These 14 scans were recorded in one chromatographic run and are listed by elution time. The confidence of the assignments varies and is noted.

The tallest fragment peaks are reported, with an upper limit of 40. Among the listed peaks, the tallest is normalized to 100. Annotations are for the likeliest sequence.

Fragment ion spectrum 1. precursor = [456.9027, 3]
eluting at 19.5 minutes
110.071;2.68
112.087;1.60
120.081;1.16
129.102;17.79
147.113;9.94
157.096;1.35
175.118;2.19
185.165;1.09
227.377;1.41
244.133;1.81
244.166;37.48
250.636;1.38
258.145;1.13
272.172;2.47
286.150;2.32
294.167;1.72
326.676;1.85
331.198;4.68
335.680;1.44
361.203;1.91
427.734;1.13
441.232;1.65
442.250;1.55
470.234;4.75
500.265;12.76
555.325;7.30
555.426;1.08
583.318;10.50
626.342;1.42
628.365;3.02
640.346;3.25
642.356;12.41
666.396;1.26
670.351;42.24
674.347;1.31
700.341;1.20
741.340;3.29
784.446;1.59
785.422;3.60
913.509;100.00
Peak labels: 110.071 (Imm-H), 112.087 (Imm-R-NH3), 120.081 (Imm-F), 175.118 (y1), 250.636 (y4^2), 272.172 (y2), 294.167 (b2), 441.232 (b3), 500.265 (y4), 628.365 (y5), 741.340 (b6)
Call: RHFGQDKPMPR
Reliability: strong
Alternatives: nothing close
Theoretical neutral mass: 1367.6881 Da
Bonds covered: 6 of 10
From protein: 17-beta-hydroxysteroid dehydrogenase type 2 (HSD17B2, P37059)
Protein positions: 365-375
Species: Homo sapiens
Residues whose order the peaks leave open: R1-H2, G4-D6, P8-M9
Further peaks fit a co-eluting peptide: REPSLSPK (2+), giving 147.113 (y1), 244.166 (y2), 286.150 (b2), 331.198 (y3), 470.234 (b4), 583.318 (b5), 670.351 (b6)

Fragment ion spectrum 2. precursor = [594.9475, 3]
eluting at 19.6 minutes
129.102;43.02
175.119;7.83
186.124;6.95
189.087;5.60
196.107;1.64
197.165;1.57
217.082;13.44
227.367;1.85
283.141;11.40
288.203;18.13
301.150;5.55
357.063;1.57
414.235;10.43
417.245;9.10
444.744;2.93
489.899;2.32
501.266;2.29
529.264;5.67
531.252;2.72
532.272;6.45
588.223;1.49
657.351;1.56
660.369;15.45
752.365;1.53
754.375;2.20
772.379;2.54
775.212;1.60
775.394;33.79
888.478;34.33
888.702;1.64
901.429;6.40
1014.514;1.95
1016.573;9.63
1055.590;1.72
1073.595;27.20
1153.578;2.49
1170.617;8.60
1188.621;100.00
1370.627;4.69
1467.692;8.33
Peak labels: 129.102 (y1-H2O), 189.087 (a2), 217.082 (b2), 489.899 (y12^3), 501.266 (y4), 752.365 (y6), 1370.627 (y11), 1467.692 (y12)
Call: SEVPPDYDKHNPEQK
Reliability: strong
Alternatives: nothing close
Theoretical neutral mass: 1781.8220 Da
Bonds covered: 5 of 14
From protein: Cyclin-Y (CCNY, Q8ND76)
Protein positions: 155-169
Species: Homo sapiens
Residues whose order the peaks leave open: S1-E2, P5-K9, H10-N11, P12-K15

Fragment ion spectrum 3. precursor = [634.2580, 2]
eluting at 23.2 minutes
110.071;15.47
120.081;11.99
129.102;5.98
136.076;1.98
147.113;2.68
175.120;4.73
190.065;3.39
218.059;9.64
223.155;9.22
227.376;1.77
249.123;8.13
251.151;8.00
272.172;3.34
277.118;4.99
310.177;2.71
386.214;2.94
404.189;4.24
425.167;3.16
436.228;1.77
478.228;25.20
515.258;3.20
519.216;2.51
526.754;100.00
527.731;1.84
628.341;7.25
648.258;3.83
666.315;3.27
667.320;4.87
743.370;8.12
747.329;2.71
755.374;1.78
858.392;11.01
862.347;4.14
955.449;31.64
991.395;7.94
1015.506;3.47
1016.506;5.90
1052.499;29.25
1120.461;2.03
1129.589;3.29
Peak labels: 120.081 (Imm-F), 175.120 (y1), 249.123 (a2), 277.118 (b2), 404.189 (y4), 519.216 (y5), 648.258 (y6), 747.329 (y7), 862.347 (y8), 991.395 (y9)
Call: FEEDVEDGGDR
Reliability: very strong
Alternatives: nothing close
Theoretical neutral mass: 1266.5000 Da
Bonds covered: 7 of 10
From protein: Sodium bicarbonate cotransporter 3 (SLC4A7, Q9Y6M7)
Protein positions: 138-148
Species: Homo sapiens
Residues whose order the peaks leave open: F1-E2, G8-D10

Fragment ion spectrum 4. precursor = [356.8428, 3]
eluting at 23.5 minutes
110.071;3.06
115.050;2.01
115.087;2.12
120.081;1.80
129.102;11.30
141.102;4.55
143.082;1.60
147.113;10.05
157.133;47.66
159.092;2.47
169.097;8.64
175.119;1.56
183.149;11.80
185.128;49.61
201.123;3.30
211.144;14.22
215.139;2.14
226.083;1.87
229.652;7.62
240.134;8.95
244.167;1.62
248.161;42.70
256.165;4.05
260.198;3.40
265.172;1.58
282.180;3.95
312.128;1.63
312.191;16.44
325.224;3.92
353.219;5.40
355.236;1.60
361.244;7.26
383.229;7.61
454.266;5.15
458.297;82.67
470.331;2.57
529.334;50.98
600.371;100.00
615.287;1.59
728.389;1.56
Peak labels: 110.071 (Imm-H), 115.050 (b2), 129.102 (y1-H2O), 147.113 (y1), 226.083 (b3-H2O), 615.287 (y5), 728.389 (y6)
Call: GGEPLEMAHK
Reliability: strong
Alternatives: nothing close
Theoretical neutral mass: 1067.5070 Da
Bonds covered: 4 of 9
From protein: Copper-transporting ATPase 1 (ATP7A, Q04656)
Protein positions: 1028-1037
Species: Homo sapiens
Residues whose order the peaks leave open: E3-P4, E6-H9

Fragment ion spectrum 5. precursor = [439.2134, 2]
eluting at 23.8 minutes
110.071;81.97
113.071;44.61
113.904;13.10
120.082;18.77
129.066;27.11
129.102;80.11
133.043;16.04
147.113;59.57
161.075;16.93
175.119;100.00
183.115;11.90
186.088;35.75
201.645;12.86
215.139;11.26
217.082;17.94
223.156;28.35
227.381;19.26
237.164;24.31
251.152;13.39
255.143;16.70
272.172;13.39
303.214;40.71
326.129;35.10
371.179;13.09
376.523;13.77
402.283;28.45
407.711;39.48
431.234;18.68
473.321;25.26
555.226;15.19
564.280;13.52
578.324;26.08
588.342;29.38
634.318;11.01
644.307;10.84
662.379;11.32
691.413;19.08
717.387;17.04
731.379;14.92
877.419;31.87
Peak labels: no ion series assigned
Call: not identified

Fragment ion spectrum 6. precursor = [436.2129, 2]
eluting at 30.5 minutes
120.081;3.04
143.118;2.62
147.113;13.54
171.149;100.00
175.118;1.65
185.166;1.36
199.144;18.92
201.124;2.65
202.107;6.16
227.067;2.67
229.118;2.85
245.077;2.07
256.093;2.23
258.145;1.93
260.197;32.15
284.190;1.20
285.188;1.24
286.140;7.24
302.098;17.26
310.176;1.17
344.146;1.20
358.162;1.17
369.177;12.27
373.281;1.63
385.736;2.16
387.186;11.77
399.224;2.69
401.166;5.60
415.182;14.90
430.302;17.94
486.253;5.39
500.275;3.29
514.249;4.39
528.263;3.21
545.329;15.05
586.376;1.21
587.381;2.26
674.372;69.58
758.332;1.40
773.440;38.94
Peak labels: 120.081 (Imm-F), 147.113 (y1), 201.124 (a2), 229.118 (b2), 310.176 (y2), 344.146 (b3), 387.186 (a4), 415.182 (b4)
Call: VEDAFYK
Reliability: moderate
Alternatives: IFDDAYK - very weak
Further peaks fit a co-eluting peptide: VVEDGILK (2+), giving 199.144 (b2), 260.197 (y2), 373.281 (y3), 430.302 (y4), 545.329 (y5), 674.372 (y6), 773.440 (y7)

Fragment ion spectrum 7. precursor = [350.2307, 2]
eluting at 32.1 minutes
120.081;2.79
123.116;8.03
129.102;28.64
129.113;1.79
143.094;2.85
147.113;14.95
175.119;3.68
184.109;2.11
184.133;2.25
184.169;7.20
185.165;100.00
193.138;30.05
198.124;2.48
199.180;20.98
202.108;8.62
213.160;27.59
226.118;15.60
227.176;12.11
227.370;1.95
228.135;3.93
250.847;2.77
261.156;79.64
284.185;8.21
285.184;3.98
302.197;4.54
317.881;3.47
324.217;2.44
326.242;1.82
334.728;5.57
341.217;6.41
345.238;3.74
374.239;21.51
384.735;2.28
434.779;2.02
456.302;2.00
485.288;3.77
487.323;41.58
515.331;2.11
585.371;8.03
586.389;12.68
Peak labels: no ion series assigned
Call: none found

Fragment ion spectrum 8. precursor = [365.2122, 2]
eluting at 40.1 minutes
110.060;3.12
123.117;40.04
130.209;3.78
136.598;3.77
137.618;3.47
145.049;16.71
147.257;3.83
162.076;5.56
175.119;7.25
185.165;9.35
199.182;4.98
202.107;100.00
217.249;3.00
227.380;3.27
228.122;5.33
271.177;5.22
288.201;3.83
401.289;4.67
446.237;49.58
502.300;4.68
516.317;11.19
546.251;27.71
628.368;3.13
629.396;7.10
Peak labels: no ion series assigned
Call: not identified

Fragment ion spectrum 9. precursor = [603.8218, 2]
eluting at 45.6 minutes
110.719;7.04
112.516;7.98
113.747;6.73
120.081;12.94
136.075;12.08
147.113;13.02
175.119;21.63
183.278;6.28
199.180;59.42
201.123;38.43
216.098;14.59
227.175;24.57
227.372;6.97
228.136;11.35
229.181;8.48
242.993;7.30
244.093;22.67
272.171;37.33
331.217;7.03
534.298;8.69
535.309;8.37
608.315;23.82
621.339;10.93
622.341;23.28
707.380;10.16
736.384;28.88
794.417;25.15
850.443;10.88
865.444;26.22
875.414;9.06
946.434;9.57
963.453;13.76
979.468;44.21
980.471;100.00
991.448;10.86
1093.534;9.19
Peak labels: no ion series assigned
Call: no reliable match

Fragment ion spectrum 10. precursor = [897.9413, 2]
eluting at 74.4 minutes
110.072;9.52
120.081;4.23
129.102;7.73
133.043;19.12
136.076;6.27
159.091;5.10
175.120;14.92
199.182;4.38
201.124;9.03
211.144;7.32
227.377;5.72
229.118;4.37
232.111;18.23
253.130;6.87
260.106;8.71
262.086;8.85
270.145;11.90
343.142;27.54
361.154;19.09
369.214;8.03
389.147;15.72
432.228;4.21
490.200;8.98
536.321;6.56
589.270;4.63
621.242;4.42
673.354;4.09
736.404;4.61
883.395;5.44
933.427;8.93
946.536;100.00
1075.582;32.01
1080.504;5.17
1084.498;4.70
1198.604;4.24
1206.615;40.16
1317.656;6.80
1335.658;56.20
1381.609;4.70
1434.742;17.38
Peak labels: 133.043 (Imm-C(cam)), 136.076 (Imm-Y), 175.120 (y1), 201.124 (b2), 211.144 (internal PL), 229.118 (internal VE), 232.111 (internal C[Carbamidomethyl]V-CO), 260.106 (internal C[Carbamidomethyl]V), 262.086 (internal TC[Carbamidomethyl]), 343.142 (b3-H2O), 361.154 (b3), 389.147 (internal C[Carbamidomethyl]VE), 490.200 (internal TC[Carbamidomethyl]VE), 536.321 (y4), 589.270 (b5), 673.354 (internal PLAEYV), 736.404 (y6), 946.536 (y8), 1075.582 (y9), 1206.615 (y10), 1317.656 (y11-H2O), 1335.658 (y11), 1434.742 (y12)
Call: VTC[Carbamidomethyl]VEMEPLAEYVVR
Reliability: very strong
Alternatives: nothing close
Theoretical neutral mass: 1793.8692 Da
Bonds covered: 9 of 14
From protein: Receptor-type tyrosine-protein phosphatase kappa (PTPRK, Q15262)
Protein positions: 1011-1025
Species: Homo sapiens
Residues whose order the peaks leave open: V1-T2, P8-L9, A10-E11, Y12-V14

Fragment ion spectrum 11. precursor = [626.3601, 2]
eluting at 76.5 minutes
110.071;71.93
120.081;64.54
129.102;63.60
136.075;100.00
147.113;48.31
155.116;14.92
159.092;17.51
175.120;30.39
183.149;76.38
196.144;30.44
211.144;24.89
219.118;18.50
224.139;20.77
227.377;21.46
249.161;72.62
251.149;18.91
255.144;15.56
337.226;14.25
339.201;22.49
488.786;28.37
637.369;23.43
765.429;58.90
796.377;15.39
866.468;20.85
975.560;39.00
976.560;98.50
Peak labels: no ion series assigned
Call: unknown

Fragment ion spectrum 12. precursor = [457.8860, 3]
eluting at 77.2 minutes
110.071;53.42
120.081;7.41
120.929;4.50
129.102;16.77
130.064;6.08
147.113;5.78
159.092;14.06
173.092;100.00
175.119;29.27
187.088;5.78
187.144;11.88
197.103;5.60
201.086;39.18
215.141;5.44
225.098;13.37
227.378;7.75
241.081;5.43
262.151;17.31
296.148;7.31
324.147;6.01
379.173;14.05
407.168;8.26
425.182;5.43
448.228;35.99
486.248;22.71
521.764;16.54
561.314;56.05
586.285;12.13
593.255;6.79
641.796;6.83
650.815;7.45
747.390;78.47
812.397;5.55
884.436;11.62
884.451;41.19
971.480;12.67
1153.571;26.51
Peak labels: 110.071 (Imm-H), 159.092 (Imm-W), 173.092 (a2), 175.119 (y1), 197.103 (internal SH-CO), 201.086 (b2), 225.098 (internal SH), 262.151 (y2), 296.148 (internal HW-CO), 324.147 (internal HW), 448.228 (y3), 486.248 (y7^2), 521.764 (y8^2), 561.314 (y4), 586.285 (y9^2), 641.796 (y10-H2O^2), 650.815 (y10^2), 747.390 (y5), 884.451 (y6), 971.480 (y7)
Call: AEEASHWLWSR
Reliability: very strong
Alternatives: nothing close
Theoretical neutral mass: 1370.6367 Da
Bonds covered: 10 of 10
From protein: Plexin-B2 (PLXNB2, O15031)
Protein positions: 504-514
Species: Homo sapiens
Residues whose order the peaks leave open: none

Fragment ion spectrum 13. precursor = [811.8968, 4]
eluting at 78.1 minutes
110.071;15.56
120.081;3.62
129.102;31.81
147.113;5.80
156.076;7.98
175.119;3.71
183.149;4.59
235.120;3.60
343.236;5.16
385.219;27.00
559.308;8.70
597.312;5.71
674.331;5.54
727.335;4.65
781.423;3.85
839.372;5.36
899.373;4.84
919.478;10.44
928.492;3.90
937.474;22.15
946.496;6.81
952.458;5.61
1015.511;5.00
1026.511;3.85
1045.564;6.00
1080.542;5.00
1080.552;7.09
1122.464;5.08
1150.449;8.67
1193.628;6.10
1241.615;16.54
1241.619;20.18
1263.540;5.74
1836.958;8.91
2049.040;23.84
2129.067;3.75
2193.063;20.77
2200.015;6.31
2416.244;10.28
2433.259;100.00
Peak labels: 110.071 (Imm-H), 120.081 (Imm-F), 156.076 (y1), 727.335 (y6), 928.492 (b9-H2O), 937.474 (y8), 946.496 (b9), 1045.564 (b10), 2200.015 (y19)
Call: LGSYKPVNSVPFEDGHTDNHLPLLENNTH
Reliability: weak
Alternatives: nothing close

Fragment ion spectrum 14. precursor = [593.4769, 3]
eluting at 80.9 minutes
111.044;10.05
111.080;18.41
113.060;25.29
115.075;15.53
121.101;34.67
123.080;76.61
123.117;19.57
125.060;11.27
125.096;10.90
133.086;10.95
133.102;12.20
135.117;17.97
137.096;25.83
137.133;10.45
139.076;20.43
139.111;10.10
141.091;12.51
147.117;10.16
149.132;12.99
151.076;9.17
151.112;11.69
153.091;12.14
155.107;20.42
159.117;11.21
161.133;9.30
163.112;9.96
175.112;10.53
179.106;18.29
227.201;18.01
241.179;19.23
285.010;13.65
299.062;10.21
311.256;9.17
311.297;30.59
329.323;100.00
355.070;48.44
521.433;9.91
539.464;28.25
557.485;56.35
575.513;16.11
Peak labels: no ion series assigned
Call: not identified

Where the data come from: Sample origin: Homo sapiens. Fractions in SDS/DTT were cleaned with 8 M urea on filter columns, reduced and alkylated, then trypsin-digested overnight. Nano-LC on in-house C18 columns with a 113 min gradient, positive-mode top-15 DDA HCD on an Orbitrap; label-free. Sample details: strain: ARPE-19; material: late endosomes; genotype: wild type. Enzymatic digestion was performed using trypsin. The measurements were made on Q Exactive HF.